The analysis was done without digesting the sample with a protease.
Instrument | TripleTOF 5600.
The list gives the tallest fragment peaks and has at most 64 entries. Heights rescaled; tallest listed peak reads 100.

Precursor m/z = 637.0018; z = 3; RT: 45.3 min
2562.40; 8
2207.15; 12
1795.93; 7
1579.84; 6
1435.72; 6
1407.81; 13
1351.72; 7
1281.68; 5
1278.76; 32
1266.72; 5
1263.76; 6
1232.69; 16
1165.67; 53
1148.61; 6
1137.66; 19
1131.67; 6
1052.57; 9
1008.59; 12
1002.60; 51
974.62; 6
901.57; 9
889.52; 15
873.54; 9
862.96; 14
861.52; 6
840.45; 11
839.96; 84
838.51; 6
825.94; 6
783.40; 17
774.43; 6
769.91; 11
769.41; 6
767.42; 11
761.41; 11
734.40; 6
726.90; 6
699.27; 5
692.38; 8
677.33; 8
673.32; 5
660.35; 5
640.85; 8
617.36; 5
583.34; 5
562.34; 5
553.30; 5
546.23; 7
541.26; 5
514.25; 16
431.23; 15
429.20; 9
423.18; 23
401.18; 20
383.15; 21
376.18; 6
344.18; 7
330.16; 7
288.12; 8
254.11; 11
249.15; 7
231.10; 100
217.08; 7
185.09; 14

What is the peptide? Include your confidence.
1) [Acetyl]-AASELYTKFARVWIPD, very strong

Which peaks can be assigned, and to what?
mz,ion
231.10,y2
344.18,y3
1131.67,y9
1232.69,y10
862.96,y14++
1795.93,y15
185.09,b2
401.18,b4
514.25,b5
677.33,b6
640.85,b11++
783.40,b13++
839.96,b14++
767.42,y6-H2O
254.11,b3-H2O
383.15,b4-H2O
217.08,int(SE)
288.12,int(ASE)
840.45,b14++ 13C

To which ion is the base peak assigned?
At m/z 231.10 the ion is y2, which denotes the last 2 residues (PD), charge 1+.

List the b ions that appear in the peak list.
b2, b4, b5, b6, b11, b13 and b14.